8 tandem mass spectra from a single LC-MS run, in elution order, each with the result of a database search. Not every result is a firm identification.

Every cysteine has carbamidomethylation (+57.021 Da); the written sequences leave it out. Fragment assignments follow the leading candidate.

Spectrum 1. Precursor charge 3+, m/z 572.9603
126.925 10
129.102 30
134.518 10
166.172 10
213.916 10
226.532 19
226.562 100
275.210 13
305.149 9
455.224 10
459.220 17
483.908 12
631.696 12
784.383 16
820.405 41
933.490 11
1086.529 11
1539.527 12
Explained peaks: 129.102 [y1-H2O+], 275.210 [y2+], 459.220 [b4+], 784.383 [b7+], 820.405 [y7+], 933.490 [y8+]
Possible peptides:
  DKNTPVELSEDDVKK: probable
Observed mass: 1715.859 Da | Residues whose order the peaks leave open: D1-T4, P5-E7, S9-V13

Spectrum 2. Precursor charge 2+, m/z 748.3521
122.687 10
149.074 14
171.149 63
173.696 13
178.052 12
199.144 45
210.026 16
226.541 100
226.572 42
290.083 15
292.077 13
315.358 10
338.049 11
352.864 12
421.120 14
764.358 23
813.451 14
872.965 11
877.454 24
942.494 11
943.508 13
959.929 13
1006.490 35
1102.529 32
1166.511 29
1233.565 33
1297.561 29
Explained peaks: 171.149 [a2+], 199.144 [b2+], 421.120 [internal-MCE], 764.358 [y6+], 813.451 [y7-CH4SO+], 877.454 [y7+], 942.494 [y8-CH4SO+], 1006.490 [y8+], 1166.511 [y9+], 1233.565 [y10-CH4SO+], 1297.561 [y10+]
Possible peptides:
  VVMCEIDEM(ox)VVR: probable
Protein match: Polyamine aminopropyltransferase (speE, A0A172T3N7) | Observed mass: 1494.690 Da | Residues whose order the peaks leave open: D7-R12

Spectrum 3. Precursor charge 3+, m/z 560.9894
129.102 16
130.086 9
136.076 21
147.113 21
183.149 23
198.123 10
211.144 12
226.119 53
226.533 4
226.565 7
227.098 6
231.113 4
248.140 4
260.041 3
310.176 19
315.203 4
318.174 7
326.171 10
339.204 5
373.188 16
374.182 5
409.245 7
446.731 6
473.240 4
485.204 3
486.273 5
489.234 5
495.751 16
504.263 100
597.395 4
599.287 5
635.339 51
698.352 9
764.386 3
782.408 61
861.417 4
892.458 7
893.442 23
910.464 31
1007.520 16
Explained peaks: 129.102 [y1-H2O+], 130.086 [y1-NH3+], 147.113 [y1+], 315.203 [y3+], 597.395 [b5+]
Possible peptides:
  KIELIIADDQLNPAK: uncertain
Observed mass: 1679.946 Da
Probably mixed in: LPQFPEVYK, charge 2, m/z 560.81; its peaks: 211.144 [b2+], 310.176 [y2+], 339.204 [b3+], 409.245 [y3+], 486.273 [b4+], 635.339 [y5+], 782.408 [y6+], 910.464 [y7+], 1007.520 [y8+]

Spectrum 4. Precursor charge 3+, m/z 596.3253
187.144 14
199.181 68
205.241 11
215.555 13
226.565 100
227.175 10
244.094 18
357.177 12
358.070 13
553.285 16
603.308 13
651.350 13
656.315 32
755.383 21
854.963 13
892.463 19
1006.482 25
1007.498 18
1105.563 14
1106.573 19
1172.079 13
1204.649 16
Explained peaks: 199.181 [a2+], 227.175 [b2+], 357.177 [internal-IQD], 553.285 [y9++], 656.315 [y5+], 755.383 [y6+], 1006.482 [y8+], 1105.563 [y9+], 1106.573 [y9+ 13C]
Possible peptides:
  LIQDIVVNHVGNYFR: probable
Observed mass: 1785.954 Da | Residues whose order the peaks leave open: Q3-V6, N8-H9, G11-R15

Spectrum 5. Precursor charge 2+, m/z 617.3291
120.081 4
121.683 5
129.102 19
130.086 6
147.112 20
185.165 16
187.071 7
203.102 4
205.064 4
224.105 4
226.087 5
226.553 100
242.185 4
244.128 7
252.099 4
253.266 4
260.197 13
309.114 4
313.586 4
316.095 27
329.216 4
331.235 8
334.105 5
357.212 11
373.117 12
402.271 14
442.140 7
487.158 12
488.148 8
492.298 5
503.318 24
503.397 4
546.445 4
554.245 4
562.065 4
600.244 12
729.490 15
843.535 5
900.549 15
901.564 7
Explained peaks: 129.102 [y1-H2O+], 130.086 [y1-NH3+], 147.112 [y1+], 187.071 [b2+], 205.064 [internal-GM(ox)], 242.185 [y2-H2O+], 244.128 [internal-TAA], 260.197 [y2+], 316.095 [b3-H2O+], 331.235 [y3+], 334.105 [b3+], 357.212 [internal-ITAA], 373.117 [b4-H2O+], 402.271 [y4+], 487.158 [b5-H2O+], 488.148 [b5-NH3+], 503.318 [y5+], 600.244 [b6-H2O+], 729.490 [y7+], 843.535 [y8+], 900.549 [y9+]
Possible peptides:
  EGM(ox)GNIITAALK: secure
Observed mass: 1232.644 Da | Residues whose order the peaks leave open: E1-G2

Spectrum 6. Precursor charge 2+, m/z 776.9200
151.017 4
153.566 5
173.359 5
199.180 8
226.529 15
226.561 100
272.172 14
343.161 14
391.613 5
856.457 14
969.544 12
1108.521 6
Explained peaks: 272.172 [y2+], 343.161 [b3+], 856.457 [y8+], 969.544 [y9+]
Possible peptides:
  INDLQLGDIEGIPR: probable
Observed mass: 1551.825 Da | Residues whose order the peaks leave open: I1-D3, L4-Q5, G7-I12, P13-R14

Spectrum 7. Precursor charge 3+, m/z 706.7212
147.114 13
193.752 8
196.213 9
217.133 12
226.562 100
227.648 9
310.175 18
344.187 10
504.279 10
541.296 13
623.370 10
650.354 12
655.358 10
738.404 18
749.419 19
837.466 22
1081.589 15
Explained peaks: 147.114 [y1+], 310.175 [y2+], 541.296 [y9++], 623.370 [y5+], 650.354 [b6-H2O+], 738.404 [y6+], 749.419 [b7-H2O+], 837.466 [y7+], 1081.589 [y9+]
Possible peptides:
  QPVTLEVVNGPFVDTIVYK: probable
Protein match: ABC transporter substrate-binding protein (ENT78_00835, A0A7V4KBD4) | Observed mass: 2117.142 Da | Residues whose order the peaks leave open: Q1-G10, P11-F12, T15-V17

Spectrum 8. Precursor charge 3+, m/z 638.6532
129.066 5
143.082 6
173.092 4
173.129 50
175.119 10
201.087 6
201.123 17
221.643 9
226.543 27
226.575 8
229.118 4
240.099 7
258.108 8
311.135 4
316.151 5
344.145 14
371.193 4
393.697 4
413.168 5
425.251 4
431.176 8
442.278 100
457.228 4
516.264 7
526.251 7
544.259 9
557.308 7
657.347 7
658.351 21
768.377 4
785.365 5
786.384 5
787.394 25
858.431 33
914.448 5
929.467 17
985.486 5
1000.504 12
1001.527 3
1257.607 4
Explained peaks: 143.082 [internal-AA], 173.092 [internal-AE-CO], 173.129 [a2+], 175.119 [y1+], 201.087 [internal-AE], 201.123 [b2+], 221.643 [y4++], 229.118 [internal-LD], 240.099 [internal-EQ-H2O], 258.108 [internal-EQ], 316.151 [b3+], 344.145 [internal-LDD], 371.193 [internal-IEQ], 413.168 [b4-H2O+], 425.251 [y4-NH3+], 431.176 [b4+], 442.278 [y4+], 457.228 [internal-LDDL], 516.264 [a5+], 526.251 [b5-H2O+], 544.259 [b5+], 557.308 [y5+], 657.347 [b6+], 658.351 [y6+], 768.377 [b7-H2O+], 786.384 [b7+], 787.394 [y7+], 858.431 [y8+], 914.448 [b8+], 929.467 [y9+], 985.486 [b9+], 1000.504 [y10+], 1257.607 [y12+]
Possible peptides:
  SLDDLIEQAAAETDPAVR: secure
Observed mass: 1912.938 Da | Residues whose order the peaks leave open: S1-L2, P15-V17

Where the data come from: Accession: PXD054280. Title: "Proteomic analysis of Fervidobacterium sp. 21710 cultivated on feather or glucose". The study asks which enzymes the thermophilic anaerobic bacterium Fervidobacterium sp. 21710 uses to degrade chicken feather keratin. Cells were grown with feather or glucose as sole carbon source, and both the cellular proteome and the exoproteome were analysed by label-free shotgun proteomics and compared between feather and glucose cultures. Recorded for this sample: organism: Fervidobacterium sp; strain: DSM 21710; genome: CP126500. Peptides were generated by digestion with trypsin. Spectra from Orbitrap Exploris 480.